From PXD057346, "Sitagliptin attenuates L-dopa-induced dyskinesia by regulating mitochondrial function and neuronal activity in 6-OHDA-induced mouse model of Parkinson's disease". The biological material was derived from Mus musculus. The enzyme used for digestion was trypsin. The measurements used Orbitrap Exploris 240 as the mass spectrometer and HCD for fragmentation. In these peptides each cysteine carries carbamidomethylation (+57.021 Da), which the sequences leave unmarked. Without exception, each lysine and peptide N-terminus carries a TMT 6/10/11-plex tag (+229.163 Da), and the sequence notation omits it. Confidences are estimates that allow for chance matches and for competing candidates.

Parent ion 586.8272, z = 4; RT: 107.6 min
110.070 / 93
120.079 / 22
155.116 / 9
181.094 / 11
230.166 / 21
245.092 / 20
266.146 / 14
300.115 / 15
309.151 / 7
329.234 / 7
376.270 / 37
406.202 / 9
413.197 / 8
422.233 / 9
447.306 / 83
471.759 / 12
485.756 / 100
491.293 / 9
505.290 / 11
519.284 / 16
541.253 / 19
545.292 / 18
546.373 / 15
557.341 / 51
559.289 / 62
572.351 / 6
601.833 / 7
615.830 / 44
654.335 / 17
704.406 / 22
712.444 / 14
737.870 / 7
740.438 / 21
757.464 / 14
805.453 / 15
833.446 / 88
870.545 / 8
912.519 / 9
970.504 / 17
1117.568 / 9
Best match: VLDFEHFLPM(+15.99)LQT(-18.01)VAK
Confidence: 85%
Not ruled out: -
Molecular formula: C105[13C]8H176N22[15N]2O27S; Error: -11.5 ppm; Intensity explained: 77%; Protein: Myosin light polypeptide 6 (Myl6, Q60605); Protein positions: 64-79; Organism: Mus musculus
Peak labels:
110.070 / 93 <imm H>
120.079 / 22 <imm F>
155.116 / 9 <n/a>
181.094 / 11 <n/a>
230.166 / 21 <cleaved tag>
245.092 / 20 <int(PM(+15.99))>
266.146 / 14 <n/a>
300.115 / 15 <n/a>
309.151 / 7 <n/a>
329.234 / 7 <b1>
376.270 / 37 <y1>
406.202 / 9 <n/a>
413.197 / 8 <n/a>
422.233 / 9 <n/a>
447.306 / 83 <y2>
471.759 / 12 <n/a>
485.756 / 100 <b6++>
491.293 / 9 <n/a>
505.290 / 11 <n/a>
519.284 / 16 <n/a>
541.253 / 19 <n/a>
545.292 / 18 <n/a>
546.373 / 15 <y3>
557.341 / 51 <b3>
559.289 / 62 <b7++>
572.351 / 6 <n/a>
601.833 / 7 <n/a>
615.830 / 44 <b8++>
654.335 / 17 <n/a>
704.406 / 22 <b4>
712.444 / 14 <n/a>
737.870 / 7 <b10++>
740.438 / 21 <y5-NH3>
757.464 / 14 <y5>
805.453 / 15 <a5>
833.446 / 88 <b5>
870.545 / 8 <y6>
912.519 / 9 <n/a>
970.504 / 17 <b6>
1117.568 / 9 <b7>